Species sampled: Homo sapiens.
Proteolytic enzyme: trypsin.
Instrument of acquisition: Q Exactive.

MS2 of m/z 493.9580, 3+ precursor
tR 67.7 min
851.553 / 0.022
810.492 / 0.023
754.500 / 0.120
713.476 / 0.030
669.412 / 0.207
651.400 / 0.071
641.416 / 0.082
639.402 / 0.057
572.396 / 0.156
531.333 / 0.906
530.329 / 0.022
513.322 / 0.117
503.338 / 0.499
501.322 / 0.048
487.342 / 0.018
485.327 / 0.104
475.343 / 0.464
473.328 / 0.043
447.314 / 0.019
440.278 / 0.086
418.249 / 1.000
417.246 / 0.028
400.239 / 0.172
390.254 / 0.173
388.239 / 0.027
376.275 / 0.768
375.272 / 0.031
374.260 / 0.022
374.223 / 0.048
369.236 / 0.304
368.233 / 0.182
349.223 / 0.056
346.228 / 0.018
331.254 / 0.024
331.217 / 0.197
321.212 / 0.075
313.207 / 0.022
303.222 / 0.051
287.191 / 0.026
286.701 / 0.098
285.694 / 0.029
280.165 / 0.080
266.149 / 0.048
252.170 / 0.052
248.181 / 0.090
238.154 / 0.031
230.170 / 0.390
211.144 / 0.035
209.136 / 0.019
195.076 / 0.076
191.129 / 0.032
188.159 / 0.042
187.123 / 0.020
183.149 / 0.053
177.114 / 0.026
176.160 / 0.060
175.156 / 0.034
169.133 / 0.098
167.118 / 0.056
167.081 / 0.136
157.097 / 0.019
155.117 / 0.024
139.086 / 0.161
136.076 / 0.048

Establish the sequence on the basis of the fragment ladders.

Precursor m/z 493.9580, charge 3+, neutral mass 1478.852 Da.

y ions, from the C-terminus, starting at water plus a proton (19.018):
y1 376.275: +357.257 = K(+229.16)
y2 475.343: +99.068 = V
y3 572.396: +97.053 = P
End of the y ladder to MH+: 907.46 = an unread stretch

In the b series, reading runs from the N-terminus and begins at a proton (1.007):
b1 331.217: +330.210 = T with the terminal +229.16
b2 418.249: +87.032 = S
b3 531.333: +113.084 = L/I

b 531.333 plus y 572.396 differs from the neutral mass plus two protons by 377.14 = an unread stretch

Reading, N- to C-terminus: [TMT6plex]-TSL(377.14 Da)PVK[TMT6plex] (unresolved stretches are given as masses). Leu and Ile weigh the same, so both are written L.

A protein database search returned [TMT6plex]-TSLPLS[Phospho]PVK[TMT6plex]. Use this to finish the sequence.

Gap 377.14 -> PLS[Phospho] (377.135)
The peptide's calculated mass is 1478.852 Da.

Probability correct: 0.99
Fragment annotation:
| m/z | ion |
|---|---|
| 376.275 | y1 |
| 475.343 | y2 |
| 572.396 | y3 |
| 286.701 | y3^2 |
| 331.217 | b1 |
| 418.249 | b2 |
| 531.333 | b3 |
| 641.416 | y4-H3PO4 |
| 321.212 | y4-H3PO4^2 |
| 754.500 | y5-H3PO4 |
| 851.553 | y6-H3PO4 |
| 400.239 | b2-H2O |
| 513.322 | b3-H2O |
| 810.492 | b6-H3PO4 |
| 303.222 | a1 |
| 390.254 | a2 |
| 503.338 | a3 |
| 183.149 | internal LP-CO |
| 211.144 | internal LP |
| 230.170 | intact tag |